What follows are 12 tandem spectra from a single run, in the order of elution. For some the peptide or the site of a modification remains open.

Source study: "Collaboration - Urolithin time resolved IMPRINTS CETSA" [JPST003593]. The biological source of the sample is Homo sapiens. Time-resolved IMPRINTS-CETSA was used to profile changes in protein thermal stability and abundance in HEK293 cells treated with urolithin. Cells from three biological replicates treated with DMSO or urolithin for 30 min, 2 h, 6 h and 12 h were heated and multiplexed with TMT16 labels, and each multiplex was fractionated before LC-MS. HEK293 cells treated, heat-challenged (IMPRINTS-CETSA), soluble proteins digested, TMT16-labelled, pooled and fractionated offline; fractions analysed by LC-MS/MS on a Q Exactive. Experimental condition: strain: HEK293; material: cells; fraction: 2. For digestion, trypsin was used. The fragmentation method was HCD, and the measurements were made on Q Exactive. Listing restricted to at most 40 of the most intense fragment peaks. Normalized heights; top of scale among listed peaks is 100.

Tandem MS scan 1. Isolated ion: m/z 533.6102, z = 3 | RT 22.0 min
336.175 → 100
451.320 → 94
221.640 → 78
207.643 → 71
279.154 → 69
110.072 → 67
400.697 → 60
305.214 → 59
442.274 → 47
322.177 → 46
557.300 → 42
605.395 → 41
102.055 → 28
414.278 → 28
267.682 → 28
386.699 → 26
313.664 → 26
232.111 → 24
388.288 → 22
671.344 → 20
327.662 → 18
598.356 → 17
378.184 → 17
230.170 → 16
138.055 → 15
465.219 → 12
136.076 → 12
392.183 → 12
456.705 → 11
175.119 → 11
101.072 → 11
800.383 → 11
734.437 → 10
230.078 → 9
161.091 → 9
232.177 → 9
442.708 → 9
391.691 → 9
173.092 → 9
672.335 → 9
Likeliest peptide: [TMTpro]-HDNEEAM[Oxidation]K[TMTpro] picked at isotope +1
Assignment confidence: confident, 99%
Close rivals: nothing close
Calculated mass: 1596.8063 Da | Explained intensity: 70% | Bond coverage: 7 of 7 | Source protein: 6-phosphofructo-2-kinase/fructose-2,6-bisphosphatase 2 (PFKFB2, O60825)
Annotation:
336.175 → 100 <b3++>
451.320 → 94 <y1>
221.640 → 78 <b1++>
207.643 → 71 <?>
279.154 → 69 <b2++>
110.072 → 67 <imm. H>
400.697 → 60 <b4++>
305.214 → 59 <tag ion>
442.274 → 47 <b1>
322.177 → 46 <?>
557.300 → 42 <b2>
605.395 → 41 <y3-CH4SO>
102.055 → 28 <imm. E>
414.278 → 28 <a1>
267.682 → 28 <?>
386.699 → 26 <?>
313.664 → 26 <?>
232.111 → 24 <?>
388.288 → 22 <?>
671.344 → 20 <b3>
327.662 → 18 <b3-NH3++>
598.356 → 17 <y2>
378.184 → 17 <?>
230.170 → 16 <?>
138.055 → 15 <?>
465.219 → 12 <b5++>
136.076 → 12 <?>
392.183 → 12 <b4-NH3++>
456.705 → 11 <b5-NH3++>
175.119 → 11 <?>
101.072 → 11 <?>
800.383 → 11 <b4>
734.437 → 10 <y4-CH4SO>
230.078 → 9 <internal-DN>
161.091 → 9 <?>
232.177 → 9 <?>
442.708 → 9 <?>
391.691 → 9 <b4-H2O++>
173.092 → 9 <?>
672.335 → 9 <?>

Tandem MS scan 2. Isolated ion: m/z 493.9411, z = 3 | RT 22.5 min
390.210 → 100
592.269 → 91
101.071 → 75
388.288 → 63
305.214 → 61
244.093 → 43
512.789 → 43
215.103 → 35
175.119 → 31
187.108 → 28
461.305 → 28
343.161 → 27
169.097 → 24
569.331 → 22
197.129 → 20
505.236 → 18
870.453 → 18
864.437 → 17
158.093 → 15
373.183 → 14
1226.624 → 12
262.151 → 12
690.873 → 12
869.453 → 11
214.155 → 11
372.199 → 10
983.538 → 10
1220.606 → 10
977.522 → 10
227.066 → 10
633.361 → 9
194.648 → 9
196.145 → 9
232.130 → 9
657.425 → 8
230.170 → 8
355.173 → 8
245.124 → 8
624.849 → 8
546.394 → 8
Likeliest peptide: VDQLK[TMTpro]SDQSR
Assignment confidence: confident, 99%
Close rivals: nothing close
Calculated mass: 1478.8014 Da | Explained intensity: 70% | Bond coverage: 9 of 9 | Source protein: Keratin, type II cytoskeletal 1 (KRT1, P04264)
Annotation:
390.210 → 100 <y3>
592.269 → 91 <y5>
101.071 → 75 <imm. Q>
388.288 → 63 <?>
305.214 → 61 <tag ion>
244.093 → 43 <internal-DQ>
512.789 → 43 <y6++>
215.103 → 35 <b2>
175.119 → 31 <y1>
187.108 → 28 <a2>
461.305 → 28 <?>
343.161 → 27 <b3>
169.097 → 24 <?>
569.331 → 22 <y7++>
197.129 → 20 <?>
505.236 → 18 <y4>
870.453 → 18 <?>
864.437 → 17 <?>
158.093 → 15 <y1-NH3>
373.183 → 14 <y3-NH3>
1226.624 → 12 <?>
262.151 → 12 <y2>
690.873 → 12 <y9++>
869.453 → 11 <?>
214.155 → 11 <?>
372.199 → 10 <y3-H2O>
983.538 → 10 <?>
1220.606 → 10 <?>
977.522 → 10 <?>
227.066 → 10 <?>
633.361 → 9 <y8++>
194.648 → 9 <?>
196.145 → 9 <?>
232.130 → 9 <?>
657.425 → 8 <?>
230.170 → 8 <?>
355.173 → 8 <?>
245.124 → 8 <y2-NH3>
624.849 → 8 <y8-NH3++>
546.394 → 8 <internal-LK[TMTpro]>

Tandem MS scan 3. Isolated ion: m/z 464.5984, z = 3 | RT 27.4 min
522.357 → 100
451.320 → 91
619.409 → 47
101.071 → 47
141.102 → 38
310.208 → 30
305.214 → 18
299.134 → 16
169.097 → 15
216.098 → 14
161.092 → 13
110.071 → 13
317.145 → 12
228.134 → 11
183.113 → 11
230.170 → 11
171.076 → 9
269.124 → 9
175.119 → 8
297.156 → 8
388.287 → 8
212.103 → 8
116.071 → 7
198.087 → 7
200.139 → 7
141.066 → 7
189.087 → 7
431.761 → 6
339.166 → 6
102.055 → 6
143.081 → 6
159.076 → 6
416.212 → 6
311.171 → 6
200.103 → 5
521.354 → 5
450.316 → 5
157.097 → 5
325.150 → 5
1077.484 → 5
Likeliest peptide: TSQVGAASAPAK[TMTpro]
Assignment confidence: confident, 99%
Close rivals: nothing close
Calculated mass: 1390.7741 Da | Explained intensity: 80% | Bond coverage: 6 of 11 | Source protein: Treacle protein (TCOF1, Q13428)
Annotation:
522.357 → 100 <y2>
451.320 → 91 <y1>
619.409 → 47 <y3>
101.071 → 47 <imm. Q>
141.102 → 38 <internal-AP-CO>
310.208 → 30 <y3++>
305.214 → 18 <tag ion>
299.134 → 16 <b3-H2O>
169.097 → 15 <internal-AP>
216.098 → 14 <internal-SQ>
161.092 → 13 <a2>
110.071 → 13 <?>
317.145 → 12 <b3>
228.134 → 11 <internal-QV>
183.113 → 11 <?>
230.170 → 11 <?>
171.076 → 9 <b2-H2O>
269.124 → 9 <?>
175.119 → 8 <?>
297.156 → 8 <?>
388.287 → 8 <?>
212.103 → 8 <?>
116.071 → 7 <?>
198.087 → 7 <internal-SQ-H2O>
200.139 → 7 <internal-QV-CO>
141.066 → 7 <internal-AS-H2O>
189.087 → 7 <b2>
431.761 → 6 <?>
339.166 → 6 <?>
102.055 → 6 <?>
143.081 → 6 <internal-AA>
159.076 → 6 <internal-AS>
416.212 → 6 <b4>
311.171 → 6 <?>
200.103 → 5 <internal-GAA>
521.354 → 5 <?>
450.316 → 5 <?>
157.097 → 5 <internal-VG>
325.150 → 5 <?>
1077.484 → 5 <?>

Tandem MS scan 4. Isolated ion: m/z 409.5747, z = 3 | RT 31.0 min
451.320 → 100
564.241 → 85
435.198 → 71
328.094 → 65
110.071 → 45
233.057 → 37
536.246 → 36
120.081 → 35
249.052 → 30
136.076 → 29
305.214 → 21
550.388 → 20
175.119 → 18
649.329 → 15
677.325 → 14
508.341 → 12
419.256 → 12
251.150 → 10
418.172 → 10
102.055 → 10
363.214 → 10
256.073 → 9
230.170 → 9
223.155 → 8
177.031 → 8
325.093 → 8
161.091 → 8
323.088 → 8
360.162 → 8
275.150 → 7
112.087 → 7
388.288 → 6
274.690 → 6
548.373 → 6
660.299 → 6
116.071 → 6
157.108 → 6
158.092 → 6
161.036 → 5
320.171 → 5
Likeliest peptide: RYDEIVK[TMTpro]
Assignment confidence: confident, 98%
Close rivals: nothing close
Calculated mass: 1225.6991 Da | Explained intensity: 53% | Bond coverage: 5 of 6 | Source protein: Elongation factor 1-alpha 2 (EEF1A2, Q05639)
Annotation:
451.320 → 100 <y1>
564.241 → 85 <b4>
435.198 → 71 <b3>
328.094 → 65 <?>
110.071 → 45 <?>
233.057 → 37 <?>
536.246 → 36 <a4>
120.081 → 35 <?>
249.052 → 30 <?>
136.076 → 29 <imm. Y>
305.214 → 21 <tag ion>
550.388 → 20 <y2>
175.119 → 18 <?>
649.329 → 15 <a5>
677.325 → 14 <b5>
508.341 → 12 <?>
419.256 → 12 <?>
251.150 → 10 <?>
418.172 → 10 <b3-NH3>
102.055 → 10 <imm. E>
363.214 → 10 <?>
256.073 → 9 <?>
230.170 → 9 <?>
223.155 → 8 <?>
177.031 → 8 <?>
325.093 → 8 <?>
161.091 → 8 <?>
323.088 → 8 <?>
360.162 → 8 <?>
275.150 → 7 <?>
112.087 → 7 <imm. R-NH3>
388.288 → 6 <?>
274.690 → 6 <?>
548.373 → 6 <?>
660.299 → 6 <b5-NH3>
116.071 → 6 <?>
157.108 → 6 <?>
158.092 → 6 <?>
161.036 → 5 <?>
320.171 → 5 <b2>

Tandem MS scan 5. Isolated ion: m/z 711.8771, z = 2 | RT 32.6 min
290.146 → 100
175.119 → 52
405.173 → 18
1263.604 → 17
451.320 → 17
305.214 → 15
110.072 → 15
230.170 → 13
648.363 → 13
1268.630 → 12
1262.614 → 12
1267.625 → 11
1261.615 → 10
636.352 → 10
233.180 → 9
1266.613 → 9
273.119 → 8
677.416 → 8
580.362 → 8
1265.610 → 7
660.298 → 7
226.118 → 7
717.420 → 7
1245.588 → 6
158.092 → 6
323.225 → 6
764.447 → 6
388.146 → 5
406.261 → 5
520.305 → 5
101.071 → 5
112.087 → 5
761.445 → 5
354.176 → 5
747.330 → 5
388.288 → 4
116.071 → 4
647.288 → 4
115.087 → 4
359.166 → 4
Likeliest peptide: [TMTpro]-TNQIGTVN[Deamidated]DR
Assignment confidence: confident, 99%
Close rivals: nothing close
Calculated mass: 1421.7435 Da | Explained intensity: 52% | Bond coverage: 7 of 9 | Source protein: IST1 homolog (IST1, P53990)
Annotation:
290.146 → 100 <y2>
175.119 → 52 <y1>
405.173 → 18 <y3>
1263.604 → 17 <?>
451.320 → 17 <?>
305.214 → 15 <tag ion>
110.072 → 15 <?>
230.170 → 13 <?>
648.363 → 13 <b3>
1268.630 → 12 <?>
1262.614 → 12 <?>
1267.625 → 11 <?>
1261.615 → 10 <?>
636.352 → 10 <?>
233.180 → 9 <?>
1266.613 → 9 <?>
273.119 → 8 <y2-NH3>
677.416 → 8 <?>
580.362 → 8 <?>
1265.610 → 7 <?>
660.298 → 7 <?>
226.118 → 7 <?>
717.420 → 7 <?>
1245.588 → 6 <?>
158.092 → 6 <y1-NH3>
323.225 → 6 <?>
764.447 → 6 <?>
388.146 → 5 <y3-NH3>
406.261 → 5 <b1>
520.305 → 5 <b2>
101.071 → 5 <imm. Q>
112.087 → 5 <imm. R-NH3>
761.445 → 5 <b4>
354.176 → 5 <?>
747.330 → 5 <?>
388.288 → 4 <?>
116.071 → 4 <?>
647.288 → 4 <?>
115.087 → 4 <?>
359.166 → 4 <?>

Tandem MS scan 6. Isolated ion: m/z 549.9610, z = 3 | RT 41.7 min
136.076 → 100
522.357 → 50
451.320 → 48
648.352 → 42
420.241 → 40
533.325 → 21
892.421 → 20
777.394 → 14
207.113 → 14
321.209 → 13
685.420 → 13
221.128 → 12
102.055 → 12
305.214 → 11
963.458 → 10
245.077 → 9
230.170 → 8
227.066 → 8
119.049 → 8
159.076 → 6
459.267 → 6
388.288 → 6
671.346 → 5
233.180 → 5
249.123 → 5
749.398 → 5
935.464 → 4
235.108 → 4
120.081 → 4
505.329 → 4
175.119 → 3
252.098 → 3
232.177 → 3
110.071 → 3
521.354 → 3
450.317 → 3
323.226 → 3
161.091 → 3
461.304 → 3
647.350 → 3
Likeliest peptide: [TMTpro]-DIDEN[Deamidated]AYAK[TMTpro]
Assignment confidence: confident, 99%
Close rivals: nothing close
Calculated mass: 1646.8649 Da | Explained intensity: 80% | Bond coverage: 8 of 8 | Source protein: 26S proteasome non-ATPase regulatory subunit 2 (PSMD2, Q13200)
Annotation:
136.076 → 100 <imm. Y>
522.357 → 50 <y2>
451.320 → 48 <y1>
648.352 → 42 <b3>
420.241 → 40 <b1>
533.325 → 21 <b2>
892.421 → 20 <b5>
777.394 → 14 <b4>
207.113 → 14 <internal-AY-CO>
321.209 → 13 <?>
685.420 → 13 <y3>
221.128 → 12 <?>
102.055 → 12 <imm. E>
305.214 → 11 <tag ion>
963.458 → 10 <b6>
245.077 → 9 <internal-DE>
230.170 → 8 <?>
227.066 → 8 <internal-DE-H2O>
119.049 → 8 <?>
159.076 → 6 <?>
459.267 → 6 <?>
388.288 → 6 <?>
671.346 → 5 <?>
233.180 → 5 <?>
249.123 → 5 <?>
749.398 → 5 <a4>
935.464 → 4 <a6>
235.108 → 4 <internal-AY>
120.081 → 4 <?>
505.329 → 4 <a2>
175.119 → 3 <?>
252.098 → 3 <?>
232.177 → 3 <?>
110.071 → 3 <?>
521.354 → 3 <?>
450.317 → 3 <?>
323.226 → 3 <?>
161.091 → 3 <?>
461.304 → 3 <?>
647.350 → 3 <?>

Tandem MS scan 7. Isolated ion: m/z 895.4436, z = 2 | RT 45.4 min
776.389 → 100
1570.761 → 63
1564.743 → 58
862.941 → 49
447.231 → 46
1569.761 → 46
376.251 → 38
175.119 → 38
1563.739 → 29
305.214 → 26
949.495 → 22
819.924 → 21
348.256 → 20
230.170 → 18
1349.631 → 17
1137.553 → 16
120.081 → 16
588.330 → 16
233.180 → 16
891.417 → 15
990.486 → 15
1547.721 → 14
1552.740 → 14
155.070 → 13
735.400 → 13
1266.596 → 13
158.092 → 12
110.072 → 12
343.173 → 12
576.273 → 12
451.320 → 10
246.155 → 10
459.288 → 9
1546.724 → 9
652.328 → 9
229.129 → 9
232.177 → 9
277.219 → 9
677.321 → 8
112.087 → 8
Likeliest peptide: [TMTpro]-AM[Oxidation]EFVDVTESNAR picked at isotope +1
Assignment confidence: confident, 99%
Close rivals: nothing close
Calculated mass: 1787.8685 Da | Explained intensity: 62% | Bond coverage: 11 of 12 | Source protein: Glutamine amidotransferase-like class 1 domain-containing protein 1 (GATD1, Q8NB37)
Annotation:
776.389 → 100 <y7>
1570.761 → 63 <?>
1564.743 → 58 <?>
862.941 → 49 <parent-CH4SO++>
447.231 → 46 <y4>
1569.761 → 46 <?>
376.251 → 38 <b1>
175.119 → 38 <y1>
1563.739 → 29 <?>
305.214 → 26 <tag ion>
949.495 → 22 <b6-CH4SO>
819.924 → 21 <?>
348.256 → 20 <a1>
230.170 → 18 <?>
1349.631 → 17 <y12-CH4SO>
1137.553 → 16 <y10>
120.081 → 16 <imm. F>
588.330 → 16 <b3-CH4SO>
233.180 → 16 <?>
891.417 → 15 <y8>
990.486 → 15 <y9>
1547.721 → 14 <?>
1552.740 → 14 <?>
155.070 → 13 <?>
735.400 → 13 <b4-CH4SO>
1266.596 → 13 <y11>
158.092 → 12 <y1-NH3>
110.072 → 12 <?>
343.173 → 12 <y3-NH3>
576.273 → 12 <y5>
451.320 → 10 <?>
246.155 → 10 <y2>
459.288 → 9 <b2-CH4SO>
1546.724 → 9 <?>
652.328 → 9 <b3>
229.129 → 9 <y2-NH3>
232.177 → 9 <?>
277.219 → 9 <?>
677.321 → 8 <y6>
112.087 → 8 <imm. R-NH3>

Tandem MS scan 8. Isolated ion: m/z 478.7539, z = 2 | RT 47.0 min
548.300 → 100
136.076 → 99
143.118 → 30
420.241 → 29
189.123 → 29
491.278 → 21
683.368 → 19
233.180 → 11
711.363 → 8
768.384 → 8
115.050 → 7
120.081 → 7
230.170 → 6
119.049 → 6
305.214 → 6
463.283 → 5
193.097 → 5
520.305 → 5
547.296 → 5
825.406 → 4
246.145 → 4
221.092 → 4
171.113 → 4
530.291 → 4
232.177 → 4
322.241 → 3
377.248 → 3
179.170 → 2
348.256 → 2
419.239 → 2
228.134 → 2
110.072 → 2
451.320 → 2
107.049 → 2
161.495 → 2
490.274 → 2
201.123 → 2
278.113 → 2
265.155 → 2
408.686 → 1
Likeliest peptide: [TMTpro]-DAGYGGI
Assignment confidence: possible, 50%
Close rivals: [TMTpro]-DAGYGGL (possible, 50%)
Annotation, assuming the first:
548.300 → 100 <b3>
136.076 → 99 <imm. Y>
143.118 → 30 <?>
420.241 → 29 <b1>
189.123 → 29 <y2>
491.278 → 21 <b2>
683.368 → 19 <a4>
233.180 → 11 <?>
711.363 → 8 <b4>
768.384 → 8 <b5>
115.050 → 7 <internal-GG>
120.081 → 7 <?>
230.170 → 6 <?>
119.049 → 6 <?>
305.214 → 6 <tag ion>
463.283 → 5 <a2>
193.097 → 5 <internal-GY-CO>
520.305 → 5 <a3>
547.296 → 5 <?>
825.406 → 4 <b6>
246.145 → 4 <y3>
221.092 → 4 <internal-GY>
171.113 → 4 <y2-H2O>
530.291 → 4 <b3-H2O>
232.177 → 4 <?>
322.241 → 3 <?>
377.248 → 3 <?>
179.170 → 2 <?>
348.256 → 2 <?>
419.239 → 2 <?>
228.134 → 2 <y3-H2O>
110.072 → 2 <?>
451.320 → 2 <?>
107.049 → 2 <?>
161.495 → 2 <?>
490.274 → 2 <?>
201.123 → 2 <?>
278.113 → 2 <internal-GYG>
265.155 → 2 <?>
408.686 → 1 <?>

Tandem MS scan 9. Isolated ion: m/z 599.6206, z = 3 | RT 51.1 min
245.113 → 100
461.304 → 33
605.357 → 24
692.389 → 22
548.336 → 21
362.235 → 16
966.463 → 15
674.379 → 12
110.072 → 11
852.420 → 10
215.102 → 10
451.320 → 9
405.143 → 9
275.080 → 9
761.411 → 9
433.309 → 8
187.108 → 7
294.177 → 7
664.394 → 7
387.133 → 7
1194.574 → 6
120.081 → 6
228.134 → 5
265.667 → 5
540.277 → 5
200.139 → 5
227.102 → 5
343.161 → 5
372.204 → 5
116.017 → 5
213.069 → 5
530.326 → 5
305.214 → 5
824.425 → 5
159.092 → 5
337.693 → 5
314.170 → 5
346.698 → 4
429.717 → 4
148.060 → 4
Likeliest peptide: [TMTpro]-GVSGSC[Carbamidomethyl]NIDVVC[Carbamidomethyl]PE
Assignment confidence: confident, 99%
Close rivals: nothing close
Calculated mass: 1795.8405 Da | Explained intensity: 81% | Bond coverage: 11 of 13
Annotation:
245.113 → 100 <y2>
461.304 → 33 <b2>
605.357 → 24 <b4>
692.389 → 22 <b5>
548.336 → 21 <b3>
362.235 → 16 <b1>
966.463 → 15 <b7>
674.379 → 12 <b5-H2O>
110.072 → 11 <?>
852.420 → 10 <b6>
215.102 → 10 <internal-DV>
451.320 → 9 <?>
405.143 → 9 <y3>
275.080 → 9 <internal-C[Carbamidomethyl]N>
761.411 → 9 <?>
433.309 → 8 <a2>
187.108 → 7 <internal-VS>
294.177 → 7 <?>
664.394 → 7 <a5>
387.133 → 7 <y3-H2O>
1194.574 → 6 <b9>
120.081 → 6 <?>
228.134 → 5 <internal-NI>
265.667 → 5 <?>
540.277 → 5 <?>
200.139 → 5 <internal-NI-CO>
227.102 → 5 <y2-H2O>
343.161 → 5 <internal-NID>
372.204 → 5 <?>
116.017 → 5 <?>
213.069 → 5 <?>
530.326 → 5 <b3-H2O>
305.214 → 5 <tag ion>
824.425 → 5 <a6>
159.092 → 5 <?>
337.693 → 5 <?>
314.170 → 5 <internal-DVV>
346.698 → 4 <?>
429.717 → 4 <?>
148.060 → 4 <y1>

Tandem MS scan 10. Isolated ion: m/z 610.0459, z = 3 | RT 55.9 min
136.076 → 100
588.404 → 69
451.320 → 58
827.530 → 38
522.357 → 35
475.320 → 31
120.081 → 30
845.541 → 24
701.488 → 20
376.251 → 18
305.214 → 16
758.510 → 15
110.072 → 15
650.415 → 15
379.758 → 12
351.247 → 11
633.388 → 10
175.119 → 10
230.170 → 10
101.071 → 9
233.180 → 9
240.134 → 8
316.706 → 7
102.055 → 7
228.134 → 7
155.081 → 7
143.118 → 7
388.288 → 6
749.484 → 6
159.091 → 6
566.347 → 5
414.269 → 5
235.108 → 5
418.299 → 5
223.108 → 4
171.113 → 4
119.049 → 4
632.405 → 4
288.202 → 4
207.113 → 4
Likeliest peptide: [TMTpro]-AVLLGSYAVQAK[TMTpro]
Assignment confidence: confident, 99%
Close rivals: nothing close
Calculated mass: 1827.1115 Da | Explained intensity: 75% | Bond coverage: 10 of 11 | Source protein: Ezrin (EZR, P15311)
Annotation:
136.076 → 100 <imm. Y>
588.404 → 69 <b3>
451.320 → 58 <y1>
827.530 → 38 <b6-H2O>
522.357 → 35 <y2>
475.320 → 31 <b2>
120.081 → 30 <?>
845.541 → 24 <b6>
701.488 → 20 <b4>
376.251 → 18 <b1>
305.214 → 16 <tag ion>
758.510 → 15 <b5>
110.072 → 15 <?>
650.415 → 15 <y3>
379.758 → 12 <?>
351.247 → 11 <?>
633.388 → 10 <y3-NH3>
175.119 → 10 <?>
230.170 → 10 <?>
101.071 → 9 <imm. Q>
233.180 → 9 <?>
240.134 → 8 <?>
316.706 → 7 <?>
102.055 → 7 <?>
228.134 → 7 <internal-VQ>
155.081 → 7 <?>
143.118 → 7 <internal-LG-CO>
388.288 → 6 <?>
749.484 → 6 <y4>
159.091 → 6 <?>
566.347 → 5 <?>
414.269 → 5 <?>
235.108 → 5 <internal-YA>
418.299 → 5 <?>
223.108 → 4 <?>
171.113 → 4 <internal-LG>
119.049 → 4 <?>
632.405 → 4 <y3-H2O>
288.202 → 4 <?>
207.113 → 4 <internal-YA-CO>

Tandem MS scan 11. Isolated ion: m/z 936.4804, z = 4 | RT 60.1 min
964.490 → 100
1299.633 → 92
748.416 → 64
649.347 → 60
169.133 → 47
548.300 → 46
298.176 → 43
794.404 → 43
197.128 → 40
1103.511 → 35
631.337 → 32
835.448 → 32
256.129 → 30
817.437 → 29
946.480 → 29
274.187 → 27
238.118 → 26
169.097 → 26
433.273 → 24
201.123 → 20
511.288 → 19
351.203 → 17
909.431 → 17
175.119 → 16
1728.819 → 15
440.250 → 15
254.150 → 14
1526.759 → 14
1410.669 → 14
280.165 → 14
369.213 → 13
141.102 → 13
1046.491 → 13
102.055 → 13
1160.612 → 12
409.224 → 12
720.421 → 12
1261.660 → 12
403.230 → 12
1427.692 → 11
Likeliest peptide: [TMTpro]-QDTVSEPVTPASLAALQSDVQPVGHDYVEEVR picked at isotope +2
Assignment confidence: confident, 99%
Close rivals: nothing close
Calculated mass: 3739.8866 Da | Explained intensity: 97% | Bond coverage: 20 of 31 | Source protein: Zinc finger RNA-binding protein (ZFR, Q96KR1)
Annotation:
964.490 → 100 <b6>
1299.633 → 92 <y11>
748.416 → 64 <b4>
649.347 → 60 <b3>
169.133 → 47 <internal-PV-CO>
548.300 → 46 <b2>
298.176 → 43 <internal-PVT>
794.404 → 43 <y6>
197.128 → 40 <internal-PV>
1103.511 → 35 <y9>
631.337 → 32 <y5>
835.448 → 32 <b5>
256.129 → 30 <internal-PAS>
817.437 → 29 <b5-H2O>
946.480 → 29 <b6-H2O>
274.187 → 27 <y2>
238.118 → 26 <internal-PAS-H2O>
169.097 → 26 <internal-PA>
433.273 → 24 <b1>
201.123 → 20 <internal-TV>
511.288 → 19 <internal-PASLAA>
351.203 → 17 <?>
909.431 → 17 <y7>
175.119 → 16 <y1>
1728.819 → 15 <y15>
440.250 → 15 <internal-PASLA>
254.150 → 14 <internal-PVG>
1526.759 → 14 <y13>
1410.669 → 14 <y12-NH3>
280.165 → 14 <internal-PVT-H2O>
369.213 → 13 <internal-VTPA>
141.102 → 13 <internal-PA-CO>
1046.491 → 13 <y8>
102.055 → 13 <imm. E>
1160.612 → 12 <b8>
409.224 → 12 <?>
720.421 → 12 <a4>
1261.660 → 12 <b9>
403.230 → 12 <y3>
1427.692 → 11 <y12>

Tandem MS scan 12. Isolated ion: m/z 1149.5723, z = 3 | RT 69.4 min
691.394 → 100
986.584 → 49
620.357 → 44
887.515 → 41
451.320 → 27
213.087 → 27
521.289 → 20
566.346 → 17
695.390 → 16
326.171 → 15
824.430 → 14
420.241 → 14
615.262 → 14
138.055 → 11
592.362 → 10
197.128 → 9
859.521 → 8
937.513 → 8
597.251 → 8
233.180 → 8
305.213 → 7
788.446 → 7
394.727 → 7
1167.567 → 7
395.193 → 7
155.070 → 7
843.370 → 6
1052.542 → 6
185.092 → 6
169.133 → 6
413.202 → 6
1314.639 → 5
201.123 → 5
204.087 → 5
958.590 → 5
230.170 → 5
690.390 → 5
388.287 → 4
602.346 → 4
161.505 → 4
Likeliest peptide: [TMTpro]-DTVAPVVPDLSSDIDTSNFDDLEEDK[TMTpro] picked at isotope +2
Assignment confidence: probable, 95%
Close rivals: [TMTpro]-DTVAPVVPDLSSDIDTSN[Deamidated]FDDLEEDK[TMTpro] picked at isotope +1 (unlikely, 5%)
Calculated mass: 3443.6965 Da | Explained intensity: 87% | Bond coverage: 15 of 25 | Source protein: Rho-associated protein kinase 1 (ROCK1, Q13464)
Annotation, assuming the first:
691.394 → 100 <b4>
986.584 → 49 <b7>
620.357 → 44 <b3>
887.515 → 41 <b6>
451.320 → 27 <y1>
213.087 → 27 <internal-PD>
521.289 → 20 <b2>
566.346 → 17 <y2>
695.390 → 16 <y3>
326.171 → 15 <internal-PDL>
824.430 → 14 <y4>
420.241 → 14 <b1>
615.262 → 14 <internal-PDLSSD>
138.055 → 11 <?>
592.362 → 10 <a3>
197.128 → 9 <internal-PV>
859.521 → 8 <a6>
937.513 → 8 <y5>
597.251 → 8 <?>
233.180 → 8 <?>
305.213 → 7 <tag ion>
788.446 → 7 <b5>
394.727 → 7 <?>
1167.567 → 7 <y7>
395.193 → 7 <?>
155.070 → 7 <?>
843.370 → 6 <?>
1052.542 → 6 <y6>
185.092 → 6 <internal-PD-CO>
169.133 → 6 <internal-PV-CO>
413.202 → 6 <internal-PDLS>
1314.639 → 5 <y8>
201.123 → 5 <internal-TV>
204.087 → 5 <?>
958.590 → 5 <a7>
230.170 → 5 <?>
690.390 → 5 <?>
388.287 → 4 <?>
602.346 → 4 <b3-H2O>
161.505 → 4 <?>